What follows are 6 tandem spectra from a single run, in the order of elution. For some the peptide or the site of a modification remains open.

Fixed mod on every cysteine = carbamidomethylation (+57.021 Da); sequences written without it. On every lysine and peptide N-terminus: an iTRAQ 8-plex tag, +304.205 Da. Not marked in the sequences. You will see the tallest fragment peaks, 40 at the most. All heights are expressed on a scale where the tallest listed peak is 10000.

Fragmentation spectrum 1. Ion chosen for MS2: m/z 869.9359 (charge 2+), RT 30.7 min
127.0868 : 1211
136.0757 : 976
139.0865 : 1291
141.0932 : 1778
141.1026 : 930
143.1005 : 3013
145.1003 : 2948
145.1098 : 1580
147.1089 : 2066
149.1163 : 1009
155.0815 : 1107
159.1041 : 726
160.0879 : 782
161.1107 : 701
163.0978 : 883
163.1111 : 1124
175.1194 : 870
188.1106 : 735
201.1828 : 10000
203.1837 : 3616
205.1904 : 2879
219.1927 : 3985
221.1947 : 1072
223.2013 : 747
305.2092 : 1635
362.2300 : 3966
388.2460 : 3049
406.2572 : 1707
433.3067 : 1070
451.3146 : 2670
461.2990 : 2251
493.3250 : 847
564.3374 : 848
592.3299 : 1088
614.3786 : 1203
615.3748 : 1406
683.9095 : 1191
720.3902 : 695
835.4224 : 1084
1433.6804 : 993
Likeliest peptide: TWQDCEYK selected as M+1
Confidence in the match: 0.90
Calculated monoisotopic mass: 1736.8653 Da
Matched intensity: 18%
Species: Homo sapiens
Precursor neutral mass: 1737.857 Da (M+1 peak)
Stretches of unproven order: C5-E6
Annotation: Imm-Y 136.0757, cleaved tag 305.2092, b1 406.2572, y1-H2O 433.3067, y1 451.3146, a2 564.3374, b2 592.3299, y2 614.3786, b3 720.3902, b4 835.4224

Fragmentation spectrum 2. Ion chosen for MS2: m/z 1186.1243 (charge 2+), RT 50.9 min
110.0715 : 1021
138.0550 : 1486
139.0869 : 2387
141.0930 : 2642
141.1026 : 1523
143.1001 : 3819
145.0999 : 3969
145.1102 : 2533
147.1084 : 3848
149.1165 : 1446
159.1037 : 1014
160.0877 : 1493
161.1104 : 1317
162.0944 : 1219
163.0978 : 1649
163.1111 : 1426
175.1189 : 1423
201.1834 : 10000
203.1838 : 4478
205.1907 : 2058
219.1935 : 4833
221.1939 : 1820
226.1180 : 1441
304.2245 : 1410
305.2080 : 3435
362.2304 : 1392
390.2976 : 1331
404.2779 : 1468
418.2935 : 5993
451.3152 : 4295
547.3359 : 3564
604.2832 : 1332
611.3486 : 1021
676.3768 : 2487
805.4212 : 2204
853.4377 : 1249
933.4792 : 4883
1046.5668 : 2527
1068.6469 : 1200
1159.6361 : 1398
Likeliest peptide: LEEEQIILEDQNCK selected as M+2
Confidence in the match: 0.99
Calculated monoisotopic mass: 2368.2406 Da
Matched intensity: 34%
Species: Homo sapiens
Precursor neutral mass: 2370.234 Da (M+2 peak)
Stretches of unproven order: L8-D10, Q11-N12
Annotation: cleaved tag 305.2080, a1 390.2976, b1 418.2935, y1 451.3152, b2 547.3359, y2 611.3486, b3 676.3768, b4 805.4212, y4 853.4377, b5 933.4792, b6 1046.5668, b7 1159.6361

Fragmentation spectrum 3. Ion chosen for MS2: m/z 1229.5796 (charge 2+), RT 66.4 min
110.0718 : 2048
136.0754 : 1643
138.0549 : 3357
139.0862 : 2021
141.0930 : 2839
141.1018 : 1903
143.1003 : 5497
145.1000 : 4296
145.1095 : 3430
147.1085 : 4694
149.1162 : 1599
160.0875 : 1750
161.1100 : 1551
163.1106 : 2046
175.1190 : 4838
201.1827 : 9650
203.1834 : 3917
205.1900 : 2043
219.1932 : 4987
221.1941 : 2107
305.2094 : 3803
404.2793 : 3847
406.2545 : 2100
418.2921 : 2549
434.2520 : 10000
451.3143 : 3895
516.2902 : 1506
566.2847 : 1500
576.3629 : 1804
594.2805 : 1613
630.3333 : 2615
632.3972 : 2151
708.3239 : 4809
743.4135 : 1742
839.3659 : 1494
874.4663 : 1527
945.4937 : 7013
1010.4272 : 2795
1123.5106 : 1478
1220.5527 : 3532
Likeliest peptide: ECNMGNLICDAMINNNLR selected as M+2
Confidence in the match: 0.99
Calculated monoisotopic mass: 2455.1383 Da
Matched intensity: 41%
Species: Homo sapiens
Precursor neutral mass: 2457.145 Da (M+2 peak)
Stretches of unproven order: G5-N6, C9-D10, N15-L17
Annotation: y1 175.1190, cleaved tag 305.2094, a1 406.2545, b1 434.2520, y4 516.2902, a2 566.2847, b2 594.2805, y5 630.3333, b3 708.3239, y6 743.4135, b4 839.3659, y7 874.4663, y8 945.4937, b6 1010.4272, b7 1123.5106, y10 1220.5527

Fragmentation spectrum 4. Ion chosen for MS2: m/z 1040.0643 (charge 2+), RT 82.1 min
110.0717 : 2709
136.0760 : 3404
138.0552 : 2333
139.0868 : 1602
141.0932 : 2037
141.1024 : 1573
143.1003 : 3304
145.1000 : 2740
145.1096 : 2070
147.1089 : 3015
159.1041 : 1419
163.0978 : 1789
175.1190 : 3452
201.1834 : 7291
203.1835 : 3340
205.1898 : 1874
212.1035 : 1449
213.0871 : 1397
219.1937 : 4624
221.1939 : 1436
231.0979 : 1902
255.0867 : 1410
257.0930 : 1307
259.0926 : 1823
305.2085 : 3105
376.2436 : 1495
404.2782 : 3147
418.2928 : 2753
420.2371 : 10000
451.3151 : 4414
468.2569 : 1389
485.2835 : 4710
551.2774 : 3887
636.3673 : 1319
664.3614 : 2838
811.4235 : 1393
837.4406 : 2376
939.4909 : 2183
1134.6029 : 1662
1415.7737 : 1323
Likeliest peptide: DMLFQVLALEEPNVR selected as M+1
Confidence in the match: 0.99
Calculated monoisotopic mass: 2077.1185 Da
Matched intensity: 31%
Species: Homo sapiens
Precursor neutral mass: 2078.114 Da (M+1 peak)
Stretches of unproven order: V6-E11, P12-V14
Annotation: y1 175.1190, b1 420.2371, y4-NH3 468.2569, y4 485.2835, b2 551.2774, a3 636.3673, b3 664.3614, b4 811.4235, b5 939.4909, b7-NH3 1134.6029

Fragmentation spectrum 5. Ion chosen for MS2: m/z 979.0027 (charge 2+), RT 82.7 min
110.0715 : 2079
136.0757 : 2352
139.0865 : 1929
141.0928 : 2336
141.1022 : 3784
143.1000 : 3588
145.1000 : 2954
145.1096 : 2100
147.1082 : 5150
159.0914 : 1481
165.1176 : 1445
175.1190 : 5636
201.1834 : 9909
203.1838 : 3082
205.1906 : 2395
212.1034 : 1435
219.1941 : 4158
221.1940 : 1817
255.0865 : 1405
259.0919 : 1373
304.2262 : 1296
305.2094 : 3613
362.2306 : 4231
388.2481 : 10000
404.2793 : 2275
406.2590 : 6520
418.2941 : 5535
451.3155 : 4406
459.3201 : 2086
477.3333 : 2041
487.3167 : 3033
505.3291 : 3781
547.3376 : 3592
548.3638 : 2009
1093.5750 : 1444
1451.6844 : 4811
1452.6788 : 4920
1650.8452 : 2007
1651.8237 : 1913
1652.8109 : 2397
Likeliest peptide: TVPFCSTFAAFFTR selected as M+1
Confidence in the match: 0.60
Precursor neutral mass: 1955.991 Da (M+1 peak)
Annotation: y1 175.1190, b1 406.2590, a2 477.3333, b2-H2O 487.3167, b2 505.3291, y12 1451.6844, y12 iso1 1452.6788

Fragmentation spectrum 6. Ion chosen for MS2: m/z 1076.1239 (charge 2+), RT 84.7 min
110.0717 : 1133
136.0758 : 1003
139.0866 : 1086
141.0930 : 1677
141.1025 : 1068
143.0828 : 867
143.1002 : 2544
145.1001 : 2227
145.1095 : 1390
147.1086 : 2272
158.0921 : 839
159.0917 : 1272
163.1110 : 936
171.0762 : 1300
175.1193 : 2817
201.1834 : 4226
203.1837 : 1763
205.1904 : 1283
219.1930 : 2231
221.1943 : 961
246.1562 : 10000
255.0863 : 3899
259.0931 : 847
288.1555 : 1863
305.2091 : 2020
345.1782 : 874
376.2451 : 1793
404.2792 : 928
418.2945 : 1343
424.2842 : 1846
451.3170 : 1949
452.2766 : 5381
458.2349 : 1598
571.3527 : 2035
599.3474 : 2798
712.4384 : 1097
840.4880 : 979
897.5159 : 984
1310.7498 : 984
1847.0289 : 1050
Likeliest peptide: FFLQGIQLNTILPDAR selected as M+1
Confidence in the match: 0.99
Calculated monoisotopic mass: 2149.2202 Da
Matched intensity: 41%
Species: Homo sapiens
Precursor neutral mass: 2150.233 Da (M+1 peak)
Stretches of unproven order: I6-L12, P13-D14
Annotation: y1-NH3 158.0921, y1 175.1193, y2 246.1562, a1 424.2842, b1 452.2766, y4 458.2349, a2 571.3527, b2 599.3474, b3 712.4384, b4 840.4880, b5 897.5159, y12 1310.7498

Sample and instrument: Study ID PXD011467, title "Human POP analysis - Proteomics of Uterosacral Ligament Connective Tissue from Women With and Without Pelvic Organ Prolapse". Organism(s): Homo sapiens. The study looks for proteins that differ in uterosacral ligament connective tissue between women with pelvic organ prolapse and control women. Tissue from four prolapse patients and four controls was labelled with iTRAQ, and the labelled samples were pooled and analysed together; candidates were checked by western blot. Sample conditions: material: uterosacral ligament connective tissue. The sample was digested using trypsin. The spectra were recorded on Q Exactive.